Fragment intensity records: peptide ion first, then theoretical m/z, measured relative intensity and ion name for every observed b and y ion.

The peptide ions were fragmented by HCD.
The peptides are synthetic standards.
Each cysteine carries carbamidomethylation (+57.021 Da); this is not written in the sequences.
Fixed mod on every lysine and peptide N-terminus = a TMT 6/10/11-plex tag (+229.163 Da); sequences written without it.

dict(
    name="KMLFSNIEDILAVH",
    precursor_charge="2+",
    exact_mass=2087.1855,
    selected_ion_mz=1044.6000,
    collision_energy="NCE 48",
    msms=[(156.077, 100, "y1"), (255.145, 10, "y2"), (326.182, 3, "y3"), (587.428, 35, "b1"), (646.894, 7, "b7++"), (711.415, 5, "b8++"), (718.469, 17, "b2"), (768.928, 16, "b9++"), (831.553, 10, "b3"), (978.621, 7, "b4"), (1023.547, 2, "y9"), (1065.653, 3, "b5"), (1179.696, 8, "b6"), (1536.850, 2, "b9")]
)

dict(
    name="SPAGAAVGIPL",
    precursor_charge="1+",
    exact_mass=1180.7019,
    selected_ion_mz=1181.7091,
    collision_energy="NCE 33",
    msms=[(229.155, 5, "y2"), (317.202, 19, "b1"), (485.292, 7, "b3"), (542.314, 8, "b4"), (613.351, 26, "b5"), (684.388, 44, "b6"), (783.456, 36, "b7"), (840.478, 100, "b8"), (865.514, 1, "y10"), (953.562, 67, "b9")]
)

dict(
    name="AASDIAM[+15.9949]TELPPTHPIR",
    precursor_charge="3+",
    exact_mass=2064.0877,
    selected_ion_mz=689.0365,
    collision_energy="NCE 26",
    msms=[(175.119, 3, "y1"), (360.711, 2, "y6++"), (385.256, 9, "y3"), (409.238, 59, "y7++"), (465.780, 6, "y8++"), (522.315, 2, "y4"), (574.303, 10, "b4"), (580.825, 2, "y10++"), (623.362, 1, "y5"), (654.342, 4, "y11++"), (687.387, 18, "b5"), (689.861, 2, "y12++"), (720.415, 14, "y6"), (758.425, 32, "b6"), (817.468, 100, "y7"), (840.927, 4, "b14++"), (905.460, 12, "b7"), (930.552, 16, "y8"), (945.995, 2, "b16++"), (1006.508, 2, "b8"), (1059.595, 5, "y9"), (1135.550, 10, "b9"), (1160.642, 7, "y10"), (1248.634, 13, "b10")]
)

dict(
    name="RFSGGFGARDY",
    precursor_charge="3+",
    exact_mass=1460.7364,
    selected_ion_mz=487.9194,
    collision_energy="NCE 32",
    msms=[(182.081, 31, "y1"), (193.639, 11, "b1++"), (267.173, 7, "b2++"), (297.108, 11, "y2"), (310.690, 5, "b3++"), (364.672, 7, "y6++"), (367.711, 6, "b5++"), (441.245, 9, "b6++"), (469.756, 39, "b7++"), (505.274, 32, "b8++"), (524.246, 12, "y4"), (581.268, 100, "y5"), (640.839, 10, "b10++"), (728.336, 17, "y6"), (785.358, 20, "y7"), (842.379, 18, "y8"), (929.411, 12, "y9"), (938.505, 7, "b7"), (1009.542, 6, "b8"), (1076.480, 9, "y10")]
)

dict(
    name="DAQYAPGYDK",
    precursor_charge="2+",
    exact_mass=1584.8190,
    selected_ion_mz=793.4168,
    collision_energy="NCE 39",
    msms=[(345.197, 48, "b1"), (376.276, 78, "y1"), (404.724, 3, "y5++"), (416.234, 34, "b2"), (491.303, 15, "y2"), (544.293, 97, "b3"), (654.366, 7, "y3"), (707.356, 70, "b4"), (711.387, 11, "y4"), (778.393, 56, "b5"), (808.440, 100, "y5"), (879.477, 25, "y6"), (932.468, 4, "b7"), (1042.541, 10, "y7"), (1095.531, 2, "b8"), (1210.558, 6, "b9"), (1241.636, 4, "y9")]
)

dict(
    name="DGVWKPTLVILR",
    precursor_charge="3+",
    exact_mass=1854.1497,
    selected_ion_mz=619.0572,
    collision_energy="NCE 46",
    msms=[(175.119, 100, "y1"), (288.203, 10, "y2"), (345.197, 32, "b1"), (401.287, 8, "y3"), (402.219, 38, "b2"), (500.355, 7, "y4"), (501.287, 53, "b3"), (522.816, 64, "b5++"), (571.342, 4, "b6++"), (584.903, 3, "y8++"), (613.440, 4, "y5"), (621.866, 49, "b7++"), (677.942, 10, "y9++"), (678.408, 29, "b8++"), (687.366, 28, "b4"), (727.476, 4, "y10++"), (727.942, 8, "b9++"), (755.987, 5, "y11++"), (811.540, 54, "y7")]
)

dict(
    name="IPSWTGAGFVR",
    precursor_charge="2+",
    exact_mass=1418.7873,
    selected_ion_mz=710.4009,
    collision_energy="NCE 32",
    msms=[(175.119, 10, "y1"), (343.254, 67, "b1"), (478.277, 1, "y4"), (527.339, 2, "b3"), (539.277, 3, "y10++"), (606.336, 3, "y6"), (707.383, 4, "y7"), (713.418, 2, "b4"), (814.466, 2, "b5"), (871.488, 1, "b6"), (893.463, 3, "y8"), (942.525, 2, "b7"), (980.495, 4, "y9"), (999.546, 4, "b8"), (1077.548, 100, "y10"), (1146.615, 4, "b9"), (1245.683, 3, "b10")]
)